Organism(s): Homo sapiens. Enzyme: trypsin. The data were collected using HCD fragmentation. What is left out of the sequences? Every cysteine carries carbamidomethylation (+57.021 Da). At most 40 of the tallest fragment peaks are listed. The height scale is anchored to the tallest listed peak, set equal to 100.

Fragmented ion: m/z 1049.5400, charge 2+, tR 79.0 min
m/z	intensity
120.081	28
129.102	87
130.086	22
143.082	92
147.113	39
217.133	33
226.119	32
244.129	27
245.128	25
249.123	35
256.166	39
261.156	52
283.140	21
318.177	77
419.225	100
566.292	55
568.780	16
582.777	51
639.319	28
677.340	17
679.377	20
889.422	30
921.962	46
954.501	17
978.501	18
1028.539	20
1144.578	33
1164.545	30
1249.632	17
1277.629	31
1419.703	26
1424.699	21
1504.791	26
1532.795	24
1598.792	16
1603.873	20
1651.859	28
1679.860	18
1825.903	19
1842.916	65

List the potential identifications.
(carb)-VLPFFERPDFQLFTGNK [near certain]

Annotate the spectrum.
120.081 = imm F; 129.102 = y1-18; 130.086 = y1-17; 143.082 = b1; 147.113 = y1; 217.133 = internal PF-28; 244.129 = y2-17; 245.128 = internal PF; 249.123 = internal FT; 256.166 = b2; 261.156 = y2; 318.177 = y3; 419.225 = y4; 566.292 = y5; 677.340 = internal PFFER; 679.377 = y6; 921.962 = y15(2+); 954.501 = y8; 978.501 = y16(2+); 1144.578 = b9; 1419.703 = b11; 1504.791 = a12; 1532.795 = b12; 1598.792 = y13; 1651.859 = a13; 1679.860 = b13; 1825.903 = y15-17; 1842.916 = y15

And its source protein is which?
ERO1-like protein alpha (ERO1A, Q96HE7), residues 318 to 334.

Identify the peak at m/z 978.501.
Assignment for m/z 978.501: y16(2+), i.e. the last 16 residues (LPFFERPDFQLFTGNK), charge 2+.